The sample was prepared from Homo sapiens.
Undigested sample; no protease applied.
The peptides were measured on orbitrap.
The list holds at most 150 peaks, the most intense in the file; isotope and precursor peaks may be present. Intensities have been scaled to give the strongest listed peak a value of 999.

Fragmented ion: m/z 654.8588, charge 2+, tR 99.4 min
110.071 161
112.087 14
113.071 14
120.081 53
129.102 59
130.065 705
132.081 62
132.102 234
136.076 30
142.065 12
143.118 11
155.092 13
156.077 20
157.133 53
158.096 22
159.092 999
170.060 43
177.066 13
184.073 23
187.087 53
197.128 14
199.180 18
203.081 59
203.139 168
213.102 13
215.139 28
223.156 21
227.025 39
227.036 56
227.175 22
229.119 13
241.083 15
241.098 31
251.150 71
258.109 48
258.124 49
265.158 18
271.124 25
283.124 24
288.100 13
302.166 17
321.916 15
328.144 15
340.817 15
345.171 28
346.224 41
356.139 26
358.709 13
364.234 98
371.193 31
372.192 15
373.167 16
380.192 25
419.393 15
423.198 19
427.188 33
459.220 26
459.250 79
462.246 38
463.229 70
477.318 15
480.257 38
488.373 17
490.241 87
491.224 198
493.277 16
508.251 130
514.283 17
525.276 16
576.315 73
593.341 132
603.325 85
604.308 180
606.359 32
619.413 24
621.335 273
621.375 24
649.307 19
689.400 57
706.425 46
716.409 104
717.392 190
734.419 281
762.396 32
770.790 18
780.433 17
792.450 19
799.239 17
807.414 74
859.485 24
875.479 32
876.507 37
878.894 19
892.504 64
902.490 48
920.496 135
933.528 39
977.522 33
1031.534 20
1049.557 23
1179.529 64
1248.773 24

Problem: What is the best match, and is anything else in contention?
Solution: {"QELHLLWWAL": "very strong"}

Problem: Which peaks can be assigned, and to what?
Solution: y(1) (132.102) | y(2) (203.139) | b(2) (258.109) | b(3) (371.193) | b(4) (508.251) | b(5) (621.335) | b(6) (734.419) | b(7) (920.496) | b(2)-17 (241.083) | b(4)-18 (490.241) | b(4)-17 (491.224) | b(5)-18 (603.325) | b(5)-17 (604.308) | b(5)-18(2+) (302.166) | b(6)-18 (716.409) | b(6)-17 (717.392) | b(6)-18(2+) (358.709) | b(7)-18 (902.490) | a(4) (480.257) | a(5) (593.341) | a(6) (706.425) | a(7) (892.504) | internal-LL-28 (199.180) | internal-LH-28 (223.156) | internal-LL (227.175) | internal-LH (251.150) | internal-WA (258.124) | internal-WW-28 (345.171) | internal-LHL (364.234) | internal-WW (373.167) | internal-ELH (380.192) | internal-LHLL (477.318) | internal-ELHL (493.277) | immonium H (110.071) | immonium W (159.092)